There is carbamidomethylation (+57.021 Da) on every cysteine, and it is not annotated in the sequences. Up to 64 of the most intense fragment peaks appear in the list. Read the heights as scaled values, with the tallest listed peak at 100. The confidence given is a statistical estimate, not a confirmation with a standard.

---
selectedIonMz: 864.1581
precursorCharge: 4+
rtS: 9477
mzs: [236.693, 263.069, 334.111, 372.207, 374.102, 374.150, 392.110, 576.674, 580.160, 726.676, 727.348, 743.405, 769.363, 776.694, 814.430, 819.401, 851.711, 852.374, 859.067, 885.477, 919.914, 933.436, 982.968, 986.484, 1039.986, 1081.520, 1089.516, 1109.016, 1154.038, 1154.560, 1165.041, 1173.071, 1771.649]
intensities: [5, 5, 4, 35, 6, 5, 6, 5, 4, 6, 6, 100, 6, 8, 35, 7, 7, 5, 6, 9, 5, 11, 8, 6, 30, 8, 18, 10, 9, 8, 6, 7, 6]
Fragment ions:
743.405 → y7
372.207 → y7++
814.430 → y8 +A
885.477 → y9 +A
769.363 → b13++
933.436 → b17++
982.968 → b18++ +V
1039.986 → b19++ +N
1089.516 → b20++ +V
726.676 → b20+++
1154.038 → b21++ +E
263.069 → int M[+15.9949]D
374.102 → int EM[+15.9949]D-H2O
392.110 → int EM[+15.9949]D
Likeliest peptide: KNHEEEMNALRGQVGGDVNVEM[+15.9949]DAAPGVDLSR - 90%
Modifications: oxidation on M22
Elemental formula: C140H229N45O53S2
Mass error: -0.5 ppm
Matched intensity: 71%
Cleavages seen: 9 of 31
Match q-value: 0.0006
Source protein: Keratin, type I cytoskeletal 14 (KRT14, P02533)
Position in protein: 251-282
Species: Homo sapiens
Precursor neutral mass: 3452.603 Da

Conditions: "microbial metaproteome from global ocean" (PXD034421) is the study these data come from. In terms of species, the sample is from Escherichia coli. Experimental condition: material: seawater plankton. Enzymatic digestion was performed using trypsin. MS/MS acquired on Q Exactive.